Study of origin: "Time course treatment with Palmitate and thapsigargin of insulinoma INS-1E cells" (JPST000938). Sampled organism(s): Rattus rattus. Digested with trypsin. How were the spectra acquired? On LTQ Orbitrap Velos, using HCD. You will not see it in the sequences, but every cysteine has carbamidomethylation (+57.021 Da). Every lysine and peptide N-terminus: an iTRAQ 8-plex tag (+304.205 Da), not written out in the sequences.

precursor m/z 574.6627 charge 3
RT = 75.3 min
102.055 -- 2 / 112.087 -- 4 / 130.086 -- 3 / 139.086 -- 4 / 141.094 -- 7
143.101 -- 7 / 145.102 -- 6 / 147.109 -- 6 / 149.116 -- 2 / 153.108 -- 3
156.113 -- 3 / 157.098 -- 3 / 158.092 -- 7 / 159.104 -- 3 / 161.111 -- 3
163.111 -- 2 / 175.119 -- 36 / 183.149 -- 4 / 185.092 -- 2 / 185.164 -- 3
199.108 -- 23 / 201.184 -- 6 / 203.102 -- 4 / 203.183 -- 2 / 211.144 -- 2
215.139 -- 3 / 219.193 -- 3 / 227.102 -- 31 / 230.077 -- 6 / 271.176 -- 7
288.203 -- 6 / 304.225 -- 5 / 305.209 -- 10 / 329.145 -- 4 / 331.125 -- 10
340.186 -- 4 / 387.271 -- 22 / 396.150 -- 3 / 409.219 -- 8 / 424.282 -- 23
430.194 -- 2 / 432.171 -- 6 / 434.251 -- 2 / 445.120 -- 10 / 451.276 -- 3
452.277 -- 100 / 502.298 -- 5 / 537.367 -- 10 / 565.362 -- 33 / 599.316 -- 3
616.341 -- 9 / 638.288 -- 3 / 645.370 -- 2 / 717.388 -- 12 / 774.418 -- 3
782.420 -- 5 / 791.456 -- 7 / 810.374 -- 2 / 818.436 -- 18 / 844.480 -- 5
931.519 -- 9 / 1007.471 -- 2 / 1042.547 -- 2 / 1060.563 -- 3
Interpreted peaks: y1 +R 175.119, y2 +L 288.203, y3 +V 387.271, y4 +D 502.298, y5 +N 616.341, y6 +T 717.388, y7 +T 818.436, y8 +I 931.519, y9 +E 1060.563, b1 +F 452.277, b2 +I 565.362, b4 +PE 791.456, y1-NH3 158.092, y2-NH3 271.176, y5-NH3 599.316, y9-H2O 1042.547, a1 424.282, a2 537.367, int. IP-CO 183.149, int. TT-H2O 185.092, int. PE-CO 199.108, int. TT 203.102, int. IP 211.144, int. IT 215.139, int. PE 227.102, int. ND 230.077, int. NDV 329.145, int. TND 331.125, int. IPE 340.186, int. TNDV 430.194, int. TTND 432.171, E immonium 102.055, R-NH3 immonium 112.087, whole tag 305.209
Top hit: FIPEITTNDVLR
Assignment confidence: 99%
PTMs: only the fixed ones | Elemental formula: C71[13C]7H128N19[15N]O23 | Calculated mass: 1720.9666 Da | Precursor mass error: -0.2 ppm | Backbone bonds with an ion: 11 of 11 | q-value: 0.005 | Protein: L-2-hydroxyglutarate dehydrogenase, mitochondrial (L2hgdh, D3ZVS2) | Position in protein: 396-407 | Residues the ladder does not order: none